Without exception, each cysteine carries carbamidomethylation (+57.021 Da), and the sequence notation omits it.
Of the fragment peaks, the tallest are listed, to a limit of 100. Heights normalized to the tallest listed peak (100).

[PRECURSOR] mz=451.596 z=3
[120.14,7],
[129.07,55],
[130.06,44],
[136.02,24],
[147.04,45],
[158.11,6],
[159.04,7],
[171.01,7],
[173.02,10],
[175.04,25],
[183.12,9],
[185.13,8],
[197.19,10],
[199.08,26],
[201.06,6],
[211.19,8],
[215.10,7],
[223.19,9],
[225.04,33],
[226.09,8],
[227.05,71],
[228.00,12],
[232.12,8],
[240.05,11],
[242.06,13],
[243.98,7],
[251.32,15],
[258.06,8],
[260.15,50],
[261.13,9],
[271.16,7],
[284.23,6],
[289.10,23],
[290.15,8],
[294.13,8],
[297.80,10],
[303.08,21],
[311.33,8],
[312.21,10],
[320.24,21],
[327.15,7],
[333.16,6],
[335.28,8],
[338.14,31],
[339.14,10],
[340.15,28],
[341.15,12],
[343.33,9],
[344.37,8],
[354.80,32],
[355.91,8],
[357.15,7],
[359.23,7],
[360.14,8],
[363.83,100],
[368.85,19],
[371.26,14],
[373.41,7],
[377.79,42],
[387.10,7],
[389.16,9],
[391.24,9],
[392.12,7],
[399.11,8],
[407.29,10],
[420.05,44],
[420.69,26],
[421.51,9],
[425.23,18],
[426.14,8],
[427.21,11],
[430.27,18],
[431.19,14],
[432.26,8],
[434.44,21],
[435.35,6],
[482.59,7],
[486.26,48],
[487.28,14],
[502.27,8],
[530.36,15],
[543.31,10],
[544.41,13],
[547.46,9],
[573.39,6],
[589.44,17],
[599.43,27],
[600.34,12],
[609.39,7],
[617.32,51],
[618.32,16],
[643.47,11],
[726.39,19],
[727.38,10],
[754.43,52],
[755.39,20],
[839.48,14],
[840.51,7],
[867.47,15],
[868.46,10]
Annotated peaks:
147.04 → y1
260.15 → y2
486.26 → y4
599.43 → y5
320.24 → b2
530.36 → b4
617.32 → b5
754.43 → b6
377.79 → b6 2+
867.47 → b7
434.44 → b7 2+
547.46 → b9 2+
129.07 → y1-H2O
371.26 → y3-H2O
502.27 → a4
368.85 → y6 2+ or b6-H2O 2+
389.16 → y3 or a3
136.02 → imm. Y
487.28 → y4 iso1
600.34 → y5 iso1
618.32 → b5 iso1
755.39 → b6 iso1
868.46 → b7 iso1
Possible identities:
#1 YRPLSHLPEIK | 99%
Modifications: none; Monoisotopic mass: 1351.7612 Da; Intensity explained: 35%; Bonds covered: 7 of 10; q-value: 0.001; Observed mass: 1351.766 Da; Residues the ladder does not order: Y1-R2, P3-L4, P8-E9

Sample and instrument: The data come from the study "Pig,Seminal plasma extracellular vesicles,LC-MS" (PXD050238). The sample was taken from Sus scrofa domesticus. Conditions of this sample: strain: Yorkshire; material: seminal plasma extracellular vesicles; extract: ultracentrifugation-isolated vesicles, urea lysis, FASP trypsin digest. Digested with trypsin. Measured on Orbitrap Fusion (HCD). Fragment tolerance: 0.5 m/z.